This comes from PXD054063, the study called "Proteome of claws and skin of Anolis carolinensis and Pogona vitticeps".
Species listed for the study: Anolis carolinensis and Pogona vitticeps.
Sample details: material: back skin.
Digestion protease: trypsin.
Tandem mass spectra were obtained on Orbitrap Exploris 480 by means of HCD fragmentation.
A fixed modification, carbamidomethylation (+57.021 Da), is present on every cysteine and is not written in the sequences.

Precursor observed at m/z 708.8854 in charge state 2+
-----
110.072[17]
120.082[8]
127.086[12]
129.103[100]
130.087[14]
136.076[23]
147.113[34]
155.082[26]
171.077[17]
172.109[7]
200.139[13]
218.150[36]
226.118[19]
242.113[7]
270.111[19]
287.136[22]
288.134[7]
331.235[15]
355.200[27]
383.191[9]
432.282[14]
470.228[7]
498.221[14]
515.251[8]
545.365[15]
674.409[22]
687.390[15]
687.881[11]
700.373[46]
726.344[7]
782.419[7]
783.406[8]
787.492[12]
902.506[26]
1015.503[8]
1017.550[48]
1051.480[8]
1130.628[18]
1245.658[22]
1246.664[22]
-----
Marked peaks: 147.113: y1 +K, 218.150: y2 +A, 331.235: y3 +L, 432.282: y4 +T, 545.365: y5 +L, 674.409: y6 +E, 787.492: y7 +L, 1017.550: y9 +DD, 1130.628: y10 +I, 1245.658: y11 +D, 172.109: b1 +(+43.01)-K, 287.136: b2 +D, 515.251: b4 +ID, 129.103: y1-H2O, 130.087: y1-NH3, 200.139: y2-H2O, 270.111: b2-NH3, 383.191: b3-NH3, 498.221: b4-NH3, 700.373: precursor-NH3 2+, 1246.664: y11 isotope
Sequences that fit:
* (+43.01)-KDIDDLELTLAK (confidence 45%)
* (+43.01)-KDIDDLEITLAK (confidence 45%)
* another sequence or form (confidence 10%)